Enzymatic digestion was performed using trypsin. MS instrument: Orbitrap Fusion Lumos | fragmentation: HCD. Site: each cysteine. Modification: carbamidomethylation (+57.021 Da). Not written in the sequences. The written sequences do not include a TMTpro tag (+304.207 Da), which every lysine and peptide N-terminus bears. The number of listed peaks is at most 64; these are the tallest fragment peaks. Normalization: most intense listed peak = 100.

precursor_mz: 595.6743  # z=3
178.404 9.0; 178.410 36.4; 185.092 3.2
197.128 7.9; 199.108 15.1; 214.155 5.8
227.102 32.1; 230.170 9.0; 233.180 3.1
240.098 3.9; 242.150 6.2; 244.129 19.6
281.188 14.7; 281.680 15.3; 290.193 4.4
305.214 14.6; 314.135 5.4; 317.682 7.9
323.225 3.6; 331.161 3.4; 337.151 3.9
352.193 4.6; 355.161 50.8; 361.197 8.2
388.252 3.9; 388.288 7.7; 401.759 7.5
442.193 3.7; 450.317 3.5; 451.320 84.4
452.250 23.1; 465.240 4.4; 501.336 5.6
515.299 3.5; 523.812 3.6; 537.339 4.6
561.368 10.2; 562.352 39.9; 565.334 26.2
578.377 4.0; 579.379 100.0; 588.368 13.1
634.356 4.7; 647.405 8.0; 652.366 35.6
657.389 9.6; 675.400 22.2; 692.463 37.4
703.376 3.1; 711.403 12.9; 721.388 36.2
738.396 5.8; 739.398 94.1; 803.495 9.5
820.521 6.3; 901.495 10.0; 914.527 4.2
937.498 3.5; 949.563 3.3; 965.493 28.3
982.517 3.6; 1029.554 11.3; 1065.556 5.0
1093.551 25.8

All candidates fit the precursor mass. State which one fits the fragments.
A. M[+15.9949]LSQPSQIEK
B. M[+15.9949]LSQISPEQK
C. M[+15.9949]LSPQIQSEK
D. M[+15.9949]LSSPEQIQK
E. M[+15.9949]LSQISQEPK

D, namely M[+15.9949]LSSPEQIQK. The counts of b and y ions that match are 4 for A, 6 for B, 4 for C, 13 for D and 4 for E.

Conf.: 0.99
Peak assignments:
- internal SP, 185.092
- internal PE-CO, 199.108
- internal QI-CO, 214.155
- internal PE, 227.102
- internal QI, 242.150
- y2-NH3(2+), 281.680
- y2(2+), 290.193
- whole tag, 305.214
- internal SPE, 314.135
- internal PEQ-H2O, 337.151
- internal PEQ, 355.161
- internal SPEQ, 442.193
- y1, 451.320
- b1, 452.250
- b2-CH4SO, 501.336
- y6-NH3(2+), 515.299
- y6(2+), 523.812
- a2, 537.339
- y2-H2O, 561.368
- y2-NH3, 562.352
- b2, 565.334
- y2, 579.379
- b3-CH4SO, 588.368
- b3-H2O, 634.356
- b3, 652.366
- b4-CH4SO, 675.400
- y3, 692.463
- a4, 711.403
- b4-H2O, 721.388
- b4, 739.398
- y4-NH3, 803.495
- y4, 820.521
- b6-CH4SO, 901.495
- a6, 937.498
- y5, 949.563
- b6, 965.493
- b7-CH4SO, 1029.554
- a7, 1065.556
- b7, 1093.551